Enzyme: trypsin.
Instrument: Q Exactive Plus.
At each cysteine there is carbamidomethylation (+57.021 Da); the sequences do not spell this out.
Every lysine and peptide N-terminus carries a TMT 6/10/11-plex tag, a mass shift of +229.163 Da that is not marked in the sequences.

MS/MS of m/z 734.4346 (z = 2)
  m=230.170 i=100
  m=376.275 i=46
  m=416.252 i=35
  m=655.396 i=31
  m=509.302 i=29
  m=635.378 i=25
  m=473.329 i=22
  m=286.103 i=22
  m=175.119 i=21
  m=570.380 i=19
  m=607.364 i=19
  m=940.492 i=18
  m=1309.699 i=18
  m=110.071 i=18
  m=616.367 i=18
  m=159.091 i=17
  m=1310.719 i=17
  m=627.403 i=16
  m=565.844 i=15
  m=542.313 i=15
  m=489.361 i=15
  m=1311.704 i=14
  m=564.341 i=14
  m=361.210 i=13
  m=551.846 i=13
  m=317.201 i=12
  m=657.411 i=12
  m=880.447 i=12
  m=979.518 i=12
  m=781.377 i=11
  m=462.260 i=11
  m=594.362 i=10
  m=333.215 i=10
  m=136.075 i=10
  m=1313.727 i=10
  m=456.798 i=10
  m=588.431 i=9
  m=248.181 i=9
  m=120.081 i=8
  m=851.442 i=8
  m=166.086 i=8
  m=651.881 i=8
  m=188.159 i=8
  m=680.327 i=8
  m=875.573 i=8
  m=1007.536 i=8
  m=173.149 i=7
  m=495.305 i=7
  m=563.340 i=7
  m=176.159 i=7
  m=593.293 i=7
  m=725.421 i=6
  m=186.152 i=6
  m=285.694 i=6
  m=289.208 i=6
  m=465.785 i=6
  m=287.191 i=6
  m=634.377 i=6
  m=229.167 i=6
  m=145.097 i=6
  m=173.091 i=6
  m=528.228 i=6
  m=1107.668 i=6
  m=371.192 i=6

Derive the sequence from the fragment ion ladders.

The precursor appears at m/z 734.4346 with charge 2+; its neutral mass is 1466.855 Da.

y series, read from the C-terminus, beginning at water plus a proton (19.018):
y1 376.275: +357.257 = K(+229.16)
y2 489.361: +113.086 = L/I
y3 588.431: +99.070 = V
y? 875.573: +287.142 = tentatively M + R, or T + W, order unknown
y? 1107.668: +232.095 = tentatively M + T, order unknown
Difference between MH+ and the last y ion: 360.19 = M with the terminal +229.16

b ions, from the N-terminus, starting at a proton (1.007):
b1 361.210: +360.203 = M with the terminal +229.16
b2 462.260: +101.050 = T
b3 593.293: +131.033 = M
b4 680.327: +87.034 = S
b5 781.377: +101.050 = T
b6 880.447: +99.070 = V
b7 979.518: +99.071 = V
Delta (MH+ - H2O - last b): 470.33 = tentatively K(+229.16) + L/I, order unknown

The matching peptide is MTMSTVVLK; 1466.861 Da is its calculated mass. Telling L from I takes more than these masses.

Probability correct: 0.99
Fragment ions:
mz,ion
230.170,tag ion
333.215,a_1
361.210,b_1
376.275,y_1
462.260,b_2
489.361,y_2
495.305,y_7-NH3²⁺
588.431,y_3
593.293,b_3
680.327,b_4
725.421,parent-H2O²⁺
781.377,b_5
875.573,y_6
880.447,b_6
979.518,b_7
1107.668,y_8